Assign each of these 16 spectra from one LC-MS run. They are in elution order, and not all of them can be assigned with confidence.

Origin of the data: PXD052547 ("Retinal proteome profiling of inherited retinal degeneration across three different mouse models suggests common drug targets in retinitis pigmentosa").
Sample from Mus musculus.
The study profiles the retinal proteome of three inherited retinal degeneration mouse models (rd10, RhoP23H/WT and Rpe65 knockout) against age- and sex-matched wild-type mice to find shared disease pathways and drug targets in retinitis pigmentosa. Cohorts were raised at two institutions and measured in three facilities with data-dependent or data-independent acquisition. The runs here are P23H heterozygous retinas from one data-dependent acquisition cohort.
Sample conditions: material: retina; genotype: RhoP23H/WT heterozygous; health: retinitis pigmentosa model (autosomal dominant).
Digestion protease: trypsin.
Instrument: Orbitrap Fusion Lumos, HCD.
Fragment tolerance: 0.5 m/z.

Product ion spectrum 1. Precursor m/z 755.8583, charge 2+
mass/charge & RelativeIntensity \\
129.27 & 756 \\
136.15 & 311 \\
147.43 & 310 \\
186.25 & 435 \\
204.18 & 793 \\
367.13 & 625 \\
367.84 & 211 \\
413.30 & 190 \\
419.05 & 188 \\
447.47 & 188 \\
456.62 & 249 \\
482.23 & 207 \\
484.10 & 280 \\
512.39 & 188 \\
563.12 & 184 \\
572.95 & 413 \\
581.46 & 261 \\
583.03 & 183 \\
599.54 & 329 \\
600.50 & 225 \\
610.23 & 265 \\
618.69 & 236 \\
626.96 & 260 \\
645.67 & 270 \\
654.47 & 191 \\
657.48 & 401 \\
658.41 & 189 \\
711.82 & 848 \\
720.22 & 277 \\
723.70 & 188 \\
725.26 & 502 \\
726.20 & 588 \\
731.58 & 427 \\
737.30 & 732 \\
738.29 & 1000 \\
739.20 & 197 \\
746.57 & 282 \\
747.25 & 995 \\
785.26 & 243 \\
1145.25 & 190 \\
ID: unknown

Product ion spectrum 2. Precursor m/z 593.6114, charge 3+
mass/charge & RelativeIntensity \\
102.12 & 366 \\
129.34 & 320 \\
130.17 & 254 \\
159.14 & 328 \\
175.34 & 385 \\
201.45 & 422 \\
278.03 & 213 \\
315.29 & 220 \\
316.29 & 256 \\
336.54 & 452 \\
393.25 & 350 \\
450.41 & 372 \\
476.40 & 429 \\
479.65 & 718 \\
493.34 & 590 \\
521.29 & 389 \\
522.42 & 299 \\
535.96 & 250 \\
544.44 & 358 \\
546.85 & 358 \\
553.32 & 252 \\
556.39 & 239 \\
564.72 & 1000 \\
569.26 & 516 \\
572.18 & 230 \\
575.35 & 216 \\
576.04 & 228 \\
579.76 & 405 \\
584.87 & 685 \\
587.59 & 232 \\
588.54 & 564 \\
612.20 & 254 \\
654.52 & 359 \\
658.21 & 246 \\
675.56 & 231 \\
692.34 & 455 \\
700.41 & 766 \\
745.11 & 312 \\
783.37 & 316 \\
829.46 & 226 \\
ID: RPAEDMEEEQAFK[+43.0058]R
Confidence: 90%
Lower-ranked matches: none found
Molecular formula: C73H115N23O27S | Calculated mass: 1777.8053 Da | Order taken from the database: R1-D5, Q10-A11, F12-K13
Ions assigned: a1 (129.34), y1 (175.34), b8^2 (479.65), y3 (493.34), b9^2 (544.44), b5 (569.26), y5-NH3 (675.56), y5 (692.34), b6 (700.41), b7 (829.46)

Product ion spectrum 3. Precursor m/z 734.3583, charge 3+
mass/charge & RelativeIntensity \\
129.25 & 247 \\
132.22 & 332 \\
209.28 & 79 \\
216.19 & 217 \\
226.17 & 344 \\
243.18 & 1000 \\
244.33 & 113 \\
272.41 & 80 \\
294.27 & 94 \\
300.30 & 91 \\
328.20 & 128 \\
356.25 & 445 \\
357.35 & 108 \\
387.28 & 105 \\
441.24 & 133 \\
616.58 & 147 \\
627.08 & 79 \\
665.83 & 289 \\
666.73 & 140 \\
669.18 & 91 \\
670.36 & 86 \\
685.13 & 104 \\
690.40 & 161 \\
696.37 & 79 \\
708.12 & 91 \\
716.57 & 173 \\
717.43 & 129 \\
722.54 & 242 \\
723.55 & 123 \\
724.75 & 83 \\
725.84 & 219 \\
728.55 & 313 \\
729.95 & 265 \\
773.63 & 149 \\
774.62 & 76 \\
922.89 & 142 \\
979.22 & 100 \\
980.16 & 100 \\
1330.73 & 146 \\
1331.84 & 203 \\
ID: NQIADLSKPGSAESWSSHSAK isolated at M+1
Confidence: 90%
Lower-ranked matches: none found
Molecular formula: C93H146N28O34 | Calculated mass: 2199.0556 Da | Order taken from the database: A4-L6, P9-W15, S16-K21
Ions assigned: y1-H2O (129.25), b2-NH3 (226.17), b2 (243.18), a3 or b6^2 (328.20), b3 (356.25), b3 M+1 (357.35), y6 (616.58), y13^2 (665.83), y20^3 (696.37), y14^2 (729.95), y15^2 (773.63), y18^2 (922.89), y13 (1330.73)

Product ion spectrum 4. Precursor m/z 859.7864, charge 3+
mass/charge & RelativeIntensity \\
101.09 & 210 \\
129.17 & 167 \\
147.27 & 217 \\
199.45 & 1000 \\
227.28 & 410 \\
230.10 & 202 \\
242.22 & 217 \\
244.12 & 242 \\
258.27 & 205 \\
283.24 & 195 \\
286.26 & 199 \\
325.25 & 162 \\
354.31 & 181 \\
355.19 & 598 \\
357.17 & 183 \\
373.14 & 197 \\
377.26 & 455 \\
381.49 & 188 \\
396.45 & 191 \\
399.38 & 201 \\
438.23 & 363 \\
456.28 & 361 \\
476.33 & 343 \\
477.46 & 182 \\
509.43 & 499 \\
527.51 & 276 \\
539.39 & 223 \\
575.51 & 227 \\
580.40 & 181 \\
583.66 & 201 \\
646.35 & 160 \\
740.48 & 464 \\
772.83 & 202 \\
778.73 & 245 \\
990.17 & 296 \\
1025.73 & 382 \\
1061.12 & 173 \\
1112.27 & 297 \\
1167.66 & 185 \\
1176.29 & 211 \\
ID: LLQTAATAAQQGGQANHPTAAVVTEK isolated at M+1
Confidence: 80%
Lower-ranked matches: another sequence or form, probability 20%
Ions assigned: y1-H2O (129.17), y1 (147.27), a2 (199.45), b2 (227.28), y2-H2O (258.27), b3 (355.19), y3 (377.26), b4-H2O (438.23), b4 or y13^3 (456.28), y4 (476.33), b5-H2O (509.43), b5 (527.51), y5 (575.51), b6-H2O (580.40), y6 (646.35), y15^2 (740.48), y20^2 (990.17), y21^2 (1025.73), y22^2 (1061.12)

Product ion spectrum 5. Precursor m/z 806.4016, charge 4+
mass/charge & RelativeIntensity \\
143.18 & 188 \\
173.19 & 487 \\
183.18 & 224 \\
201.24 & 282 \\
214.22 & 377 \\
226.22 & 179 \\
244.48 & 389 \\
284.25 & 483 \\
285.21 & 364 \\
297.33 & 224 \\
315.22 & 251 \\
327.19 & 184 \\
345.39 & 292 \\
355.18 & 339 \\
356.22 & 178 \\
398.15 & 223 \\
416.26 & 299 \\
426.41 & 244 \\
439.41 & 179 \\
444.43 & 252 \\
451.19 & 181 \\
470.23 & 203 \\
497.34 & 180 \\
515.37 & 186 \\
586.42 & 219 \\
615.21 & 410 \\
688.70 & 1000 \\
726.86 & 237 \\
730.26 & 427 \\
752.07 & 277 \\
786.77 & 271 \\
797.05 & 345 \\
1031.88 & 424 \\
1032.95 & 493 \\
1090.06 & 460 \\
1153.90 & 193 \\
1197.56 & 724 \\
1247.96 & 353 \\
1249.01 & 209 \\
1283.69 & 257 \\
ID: VTTAAAAAATSQDPEQHLTELREPASGTN[+0.9840]QR
Confidence: 45%
Lower-ranked matches: VTTAAAAAATSQDPEQHLTELREPASGTNQ[+0.9840]R, probability 35%; another sequence or form, probability 20%
Same sequence; the site is what is uncertain.
Ions assigned, assuming the first: a2 (173.19), b2-H2O (183.18), b2 (201.24), b3-H2O (284.25), b4-H2O (355.18), y8^2 or a5 (416.26), b5 (444.43), b6-H2O (497.34), b6 (515.37), b7 (586.42), y11^2 (615.21), y18^3 (688.70), y13^2 (730.26), y14^2 (786.77), y18^2 (1032.95), y19^2 (1090.06), y20^2 (1153.90), y21^2 (1197.56), y22^2 (1247.96), y23^2 (1283.69)

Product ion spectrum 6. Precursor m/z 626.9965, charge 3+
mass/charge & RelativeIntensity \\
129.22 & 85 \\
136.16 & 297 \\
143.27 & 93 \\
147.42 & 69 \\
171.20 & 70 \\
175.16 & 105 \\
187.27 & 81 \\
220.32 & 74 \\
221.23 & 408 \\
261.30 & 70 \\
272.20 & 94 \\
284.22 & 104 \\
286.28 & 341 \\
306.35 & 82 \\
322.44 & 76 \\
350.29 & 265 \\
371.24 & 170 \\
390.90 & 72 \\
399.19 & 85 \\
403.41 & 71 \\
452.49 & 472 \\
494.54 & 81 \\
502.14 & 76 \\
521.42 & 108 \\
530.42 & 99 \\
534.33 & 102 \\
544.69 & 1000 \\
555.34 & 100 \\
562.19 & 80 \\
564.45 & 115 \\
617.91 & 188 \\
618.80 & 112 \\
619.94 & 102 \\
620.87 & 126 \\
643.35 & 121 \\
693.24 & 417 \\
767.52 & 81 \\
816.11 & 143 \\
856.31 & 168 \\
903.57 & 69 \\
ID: C[+57.0215]SPPTLLGNSAHVAQGLR isolated at M+1
Confidence: 65%
Lower-ranked matches: another sequence or form, probability 35%
Ions assigned: y1 (175.16), y6^2 (322.44), y7^2 (390.90), y16^3 or y5 (544.69), y11^2 (555.34), prec-H2O^3 (620.87), y6 (643.35), b15^2 or y15^2 (767.52), y16^2 (816.11)

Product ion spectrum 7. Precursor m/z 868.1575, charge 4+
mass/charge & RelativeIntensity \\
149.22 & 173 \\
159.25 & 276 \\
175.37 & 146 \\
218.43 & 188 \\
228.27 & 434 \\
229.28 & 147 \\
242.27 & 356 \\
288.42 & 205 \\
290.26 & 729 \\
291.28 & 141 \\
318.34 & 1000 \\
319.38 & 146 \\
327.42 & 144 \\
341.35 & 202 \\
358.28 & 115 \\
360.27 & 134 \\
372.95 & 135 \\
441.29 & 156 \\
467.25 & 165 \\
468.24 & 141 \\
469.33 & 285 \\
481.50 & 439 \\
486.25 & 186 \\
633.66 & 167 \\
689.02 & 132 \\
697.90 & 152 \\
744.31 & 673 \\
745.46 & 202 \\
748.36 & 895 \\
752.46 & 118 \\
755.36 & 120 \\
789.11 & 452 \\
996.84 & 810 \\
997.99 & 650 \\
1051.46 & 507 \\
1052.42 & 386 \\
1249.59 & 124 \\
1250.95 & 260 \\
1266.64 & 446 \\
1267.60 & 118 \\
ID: WMYPGDGPLQSNDKEQLQAGWSVHPGAQTDR isolated at M+1
Confidence: 65%
Lower-ranked matches: another sequence or form, probability 35%
Ions assigned: imm(W) (159.25), y1 (175.37), y2 (290.26), b2 (318.34), y7^2 (372.95), y8^2 (441.29), b3 (481.50), y7 (744.31), y7 M+1 (745.46), y14^2 (755.36), y29^3 (1051.46)

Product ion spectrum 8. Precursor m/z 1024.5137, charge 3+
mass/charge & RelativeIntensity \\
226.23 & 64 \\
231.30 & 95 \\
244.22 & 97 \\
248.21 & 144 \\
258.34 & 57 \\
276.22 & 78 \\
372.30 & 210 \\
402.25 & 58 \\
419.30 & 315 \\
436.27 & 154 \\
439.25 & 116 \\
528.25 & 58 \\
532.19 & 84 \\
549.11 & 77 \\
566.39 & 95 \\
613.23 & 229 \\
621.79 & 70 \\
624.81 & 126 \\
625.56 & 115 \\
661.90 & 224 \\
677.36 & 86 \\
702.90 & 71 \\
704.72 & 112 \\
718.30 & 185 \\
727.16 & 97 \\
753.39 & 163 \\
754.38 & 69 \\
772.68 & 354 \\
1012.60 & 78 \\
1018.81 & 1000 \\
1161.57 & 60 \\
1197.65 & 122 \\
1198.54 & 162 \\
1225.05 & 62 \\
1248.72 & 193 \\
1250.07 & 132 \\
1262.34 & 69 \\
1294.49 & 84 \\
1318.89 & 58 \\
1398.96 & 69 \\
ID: QFC[+57.0215]LQNAQHDPLLTGVSSSTNPFRPQK isolated at M+1
Confidence: 85%
Lower-ranked matches: another sequence or form, probability 15%
Molecular formula: C133H208N40O42S | Calculated mass: 3069.5091 Da | Order taken from the database: Q1-F2, L4-Q5, N6-D10, P11-L12, G15-V16, S18-N21, Q26-K27
Ions assigned: a2 (248.21), b2 (276.22), y3 (372.30), b3-NH3 (419.30), b3 (436.27), y4 (528.25), b10^2 (621.79), y11^2 (624.81), b5 (677.36), y13^2 (702.90), b12^2 (727.16), y14^2 (753.39), y6 (772.68), y10 (1161.57), y22^2 (1197.65), b22^2 (1198.54), y11 (1248.72), b25^2 (1398.96)

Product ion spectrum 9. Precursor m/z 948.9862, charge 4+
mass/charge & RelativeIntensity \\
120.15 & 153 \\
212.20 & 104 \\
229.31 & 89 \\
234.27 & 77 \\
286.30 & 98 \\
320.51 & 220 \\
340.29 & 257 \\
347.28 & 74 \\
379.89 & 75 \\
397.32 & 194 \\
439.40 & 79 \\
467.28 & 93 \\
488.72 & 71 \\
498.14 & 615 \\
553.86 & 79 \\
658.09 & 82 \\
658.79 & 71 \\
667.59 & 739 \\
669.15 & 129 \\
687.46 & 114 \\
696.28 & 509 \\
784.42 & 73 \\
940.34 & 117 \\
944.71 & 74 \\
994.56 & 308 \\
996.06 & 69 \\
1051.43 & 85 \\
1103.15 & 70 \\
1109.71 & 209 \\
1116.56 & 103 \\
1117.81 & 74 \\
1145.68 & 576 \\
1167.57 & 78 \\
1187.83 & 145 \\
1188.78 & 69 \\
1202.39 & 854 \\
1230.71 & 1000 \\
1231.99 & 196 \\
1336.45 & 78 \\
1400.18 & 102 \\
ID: GDFFPPERPQQLPHGLGGIGMGLGPGGQPIDANHLSK isolated at M+1
Confidence: 55%
Lower-ranked matches: GDFFPPERPQQ[+0.9840]LPHGLGGIGMGLGPGGQPIDANHLSK, probability 10%; GDFFPPERPQ[+0.9840]QLPHGLGGIGMGLGPGGQPIDANHLSK, probability 10%; GDFFPPERPQQLPHGLGGIGMGLGPGGQ[+0.9840]PIDANHLSK, probability 5%; another sequence or form, probability 20%
Ions assigned, assuming the first: imm(F) (120.15), y2 (234.27), y3 (347.28), b4 (467.28), y9^2 (498.14), y13^2 (667.59), y6 (669.15), y14^2 (696.28), y7 (784.42), y9 (994.56), b20^2 (1051.43), y33^3 (1109.71), b21^2 (1116.56), b28^2 (1400.18)

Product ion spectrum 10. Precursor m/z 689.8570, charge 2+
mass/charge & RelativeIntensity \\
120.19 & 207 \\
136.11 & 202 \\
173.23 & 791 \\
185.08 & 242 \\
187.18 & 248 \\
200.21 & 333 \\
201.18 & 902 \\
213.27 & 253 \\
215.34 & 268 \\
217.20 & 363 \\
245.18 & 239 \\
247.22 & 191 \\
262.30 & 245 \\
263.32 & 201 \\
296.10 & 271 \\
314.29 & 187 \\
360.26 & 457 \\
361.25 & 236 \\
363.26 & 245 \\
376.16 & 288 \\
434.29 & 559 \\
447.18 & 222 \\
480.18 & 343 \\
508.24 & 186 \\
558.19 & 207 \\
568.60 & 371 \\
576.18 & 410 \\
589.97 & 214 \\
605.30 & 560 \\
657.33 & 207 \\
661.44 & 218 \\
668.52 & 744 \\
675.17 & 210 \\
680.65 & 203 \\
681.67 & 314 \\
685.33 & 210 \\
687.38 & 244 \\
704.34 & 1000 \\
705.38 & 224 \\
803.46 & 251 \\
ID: SLMDEVVK[+43.0058]ATSR
Confidence: 90%
Lower-ranked matches: none found
Molecular formula: C56H99N17O21S | Calculated mass: 1377.6922 Da | Order taken from the database: S1-L2, M3-D4, S11-R12
Ions assigned: a2 (173.23), b2 (201.18), y2-NH3 (245.18), y2 (262.30), y3 (363.26), y4 (434.29), b4 (447.18), b5-H2O (558.19), b5 (576.18), y10^2 (589.97), y5 (605.30), b6-H2O (657.33), prec-NH3^2 (681.67), y6-NH3 (687.38), y6 (704.34), y6 M+1 (705.38), y7 (803.46)

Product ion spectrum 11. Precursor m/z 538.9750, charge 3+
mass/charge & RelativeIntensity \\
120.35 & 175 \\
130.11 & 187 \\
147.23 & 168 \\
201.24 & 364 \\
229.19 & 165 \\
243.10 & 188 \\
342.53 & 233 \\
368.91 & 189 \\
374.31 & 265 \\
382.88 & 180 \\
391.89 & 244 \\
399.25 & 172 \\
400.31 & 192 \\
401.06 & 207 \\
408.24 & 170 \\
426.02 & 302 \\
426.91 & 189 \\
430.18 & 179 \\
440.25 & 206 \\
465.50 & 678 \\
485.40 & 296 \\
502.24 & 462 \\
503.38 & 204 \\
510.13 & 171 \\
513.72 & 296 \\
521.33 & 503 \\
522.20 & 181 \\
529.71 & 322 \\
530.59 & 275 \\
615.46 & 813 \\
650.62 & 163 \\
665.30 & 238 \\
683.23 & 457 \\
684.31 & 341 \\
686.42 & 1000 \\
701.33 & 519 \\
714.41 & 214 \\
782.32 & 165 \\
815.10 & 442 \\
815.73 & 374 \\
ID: IK[+43.0058]DLSTVEALQNLK
Confidence: 60%
Lower-ranked matches: another sequence or form, probability 40%
Ions assigned: y1-NH3 (130.11), y1 (147.23), y3 (374.31), b7-H2O^2 (391.89), b3 (400.31), b7^2 (401.06), y7^2 (408.24), b8^2 (465.50), y4-NH3 or a4 (485.40), y4 (502.24), y4 M+1 (503.38), y5 (615.46), y6 (686.42), b6 (701.33), y7 (815.73)

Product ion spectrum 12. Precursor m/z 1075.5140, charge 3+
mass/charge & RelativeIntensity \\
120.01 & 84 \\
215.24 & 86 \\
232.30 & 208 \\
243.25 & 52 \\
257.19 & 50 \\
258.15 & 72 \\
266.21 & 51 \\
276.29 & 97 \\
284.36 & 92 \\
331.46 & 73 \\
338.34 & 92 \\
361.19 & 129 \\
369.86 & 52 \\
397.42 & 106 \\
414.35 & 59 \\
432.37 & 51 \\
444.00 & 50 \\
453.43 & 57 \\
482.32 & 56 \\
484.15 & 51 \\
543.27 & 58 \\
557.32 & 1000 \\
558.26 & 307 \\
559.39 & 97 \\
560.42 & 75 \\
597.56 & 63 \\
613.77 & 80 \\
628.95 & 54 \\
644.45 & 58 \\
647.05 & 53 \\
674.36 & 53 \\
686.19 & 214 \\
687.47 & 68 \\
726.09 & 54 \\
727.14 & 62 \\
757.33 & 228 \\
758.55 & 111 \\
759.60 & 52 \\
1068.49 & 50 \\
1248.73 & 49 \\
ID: SDTQQSEVTLSEPSVLSSTSQFQAEPVEGR isolated at M+1
Confidence: 55%
Lower-ranked matches: SDTQQSEVTLSEPSVLSSTSQFQ[+0.9840]AEPVEGR, probability 15%; SDTQQSEVTLSEPSVLSSTSQ[+0.9840]FQAEPVEGR, probability 15%
Ions assigned, assuming the first: imm(F) (120.01), y2-NH3 (215.24), y2 (232.30), a3 (276.29), y3 (361.19), b4 (432.37), b5-NH3 (543.27), y5 (557.32), y5 M+1 (558.26), y6 (686.19), y7 (757.33)

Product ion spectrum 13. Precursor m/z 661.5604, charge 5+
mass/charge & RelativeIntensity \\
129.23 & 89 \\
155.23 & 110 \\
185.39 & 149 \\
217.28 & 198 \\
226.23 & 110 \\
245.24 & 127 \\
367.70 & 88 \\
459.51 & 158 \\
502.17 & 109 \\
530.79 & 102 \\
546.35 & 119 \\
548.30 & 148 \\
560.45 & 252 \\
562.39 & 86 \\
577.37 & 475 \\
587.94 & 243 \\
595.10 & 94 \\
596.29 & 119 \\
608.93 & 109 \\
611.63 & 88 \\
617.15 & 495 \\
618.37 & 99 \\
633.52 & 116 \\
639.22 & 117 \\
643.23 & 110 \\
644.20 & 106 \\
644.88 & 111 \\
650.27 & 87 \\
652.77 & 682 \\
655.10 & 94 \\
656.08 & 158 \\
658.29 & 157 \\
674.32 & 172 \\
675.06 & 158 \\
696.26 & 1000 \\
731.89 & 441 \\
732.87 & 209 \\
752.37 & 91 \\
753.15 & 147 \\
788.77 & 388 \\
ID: KVADALANAAGHLDDLPGALSALSDLHAHK[+43.0058]LR
Confidence: 35%
Lower-ranked matches: another sequence or form, probability 65%
Ions assigned: y7^2 or y3 (459.51), b12^2 or y9^2 (560.45), y16^3 or b18^3 (577.37), y4 (596.29), b13^2 or y10^2 (617.15), prec-H2O^5 (658.29), b14^2 (674.32), y12^2 (696.26), b15^2 (731.89), b16^2 (788.77)

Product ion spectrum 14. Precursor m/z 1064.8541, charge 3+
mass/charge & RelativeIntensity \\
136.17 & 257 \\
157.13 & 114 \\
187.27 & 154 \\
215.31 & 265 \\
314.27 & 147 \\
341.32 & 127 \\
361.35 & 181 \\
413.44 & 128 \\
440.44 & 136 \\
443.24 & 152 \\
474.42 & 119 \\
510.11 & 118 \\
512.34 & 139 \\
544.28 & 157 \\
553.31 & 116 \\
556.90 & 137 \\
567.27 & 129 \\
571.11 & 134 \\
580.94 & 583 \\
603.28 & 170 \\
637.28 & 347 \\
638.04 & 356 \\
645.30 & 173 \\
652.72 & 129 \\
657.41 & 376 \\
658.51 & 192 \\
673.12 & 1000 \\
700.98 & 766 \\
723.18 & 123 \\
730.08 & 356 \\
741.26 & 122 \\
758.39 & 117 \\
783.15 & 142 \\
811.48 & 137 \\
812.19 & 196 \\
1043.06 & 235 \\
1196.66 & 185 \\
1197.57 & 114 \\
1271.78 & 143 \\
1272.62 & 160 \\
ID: SPEEGAETPVYLALLPPDAEGPHGQFVQ[+0.9840]DK
Confidence: 55%
Lower-ranked matches: SPEEGAETPVYLALLPPDAEGPHGQFVQDK isolated at M+1, probability 15%; SPEEGAETPVYLALLPPDAEGPHGQ[+0.9840]FVQDK, probability 10%; another sequence or form, probability 20%
Ions assigned, assuming the first: imm(Y) (136.17), a2 (157.13), b3 (314.27), b4 (443.24), b6-H2O (553.31), b6 (571.11), b11^2 (580.94), y5 (637.28), y12^2 (657.41), b13^2 (673.12), y15^2 (812.19), y22^2 (1196.66)

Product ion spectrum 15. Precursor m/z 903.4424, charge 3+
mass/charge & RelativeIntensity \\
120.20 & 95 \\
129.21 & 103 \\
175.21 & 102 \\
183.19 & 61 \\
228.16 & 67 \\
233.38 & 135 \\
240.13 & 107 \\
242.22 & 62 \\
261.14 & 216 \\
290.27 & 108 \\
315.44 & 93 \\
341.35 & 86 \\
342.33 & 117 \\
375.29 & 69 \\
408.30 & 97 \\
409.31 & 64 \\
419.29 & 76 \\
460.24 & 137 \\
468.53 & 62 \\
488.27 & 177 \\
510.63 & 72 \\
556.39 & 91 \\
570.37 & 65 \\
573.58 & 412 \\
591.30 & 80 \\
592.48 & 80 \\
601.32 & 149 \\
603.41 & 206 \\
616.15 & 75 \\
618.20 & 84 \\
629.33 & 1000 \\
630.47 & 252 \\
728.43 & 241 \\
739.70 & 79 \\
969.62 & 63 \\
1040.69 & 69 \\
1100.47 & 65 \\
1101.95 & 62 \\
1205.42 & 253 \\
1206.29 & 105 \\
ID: EKPYFPIPEDC[+57.0215]TFIQNVPLEDR isolated at M+1
Confidence: 65%
Lower-ranked matches: EKPYFPIPEDC[+57.0215]TFIQN[+0.9840]VPLEDR, probability 5%; another sequence or form, probability 30%
A deamidated peptide is hard to tell from a heavier isotope of the unmodified one.
Ions assigned, assuming the first: imm(F) (120.20), y1 (175.21), b2-H2O (240.13), y2 (290.27), y5^2 (315.44), y3 (419.29), y10^2 (616.15), y5 (629.33), y5 M+1 (630.47), y6 (728.43), b12^2 (739.70)

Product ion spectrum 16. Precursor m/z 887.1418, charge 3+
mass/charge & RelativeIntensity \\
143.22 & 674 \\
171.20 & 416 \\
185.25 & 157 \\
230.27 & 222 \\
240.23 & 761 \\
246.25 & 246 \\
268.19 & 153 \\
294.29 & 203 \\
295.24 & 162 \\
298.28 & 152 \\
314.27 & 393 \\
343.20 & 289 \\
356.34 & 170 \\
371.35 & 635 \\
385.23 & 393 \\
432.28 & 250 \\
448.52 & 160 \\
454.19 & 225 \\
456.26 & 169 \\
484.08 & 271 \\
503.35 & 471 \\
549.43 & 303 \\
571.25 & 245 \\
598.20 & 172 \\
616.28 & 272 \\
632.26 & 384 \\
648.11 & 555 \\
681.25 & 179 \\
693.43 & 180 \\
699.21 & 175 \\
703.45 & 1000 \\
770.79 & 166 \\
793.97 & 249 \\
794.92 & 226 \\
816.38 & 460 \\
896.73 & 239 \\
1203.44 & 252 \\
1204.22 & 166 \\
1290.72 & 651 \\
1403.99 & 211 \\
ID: no confident match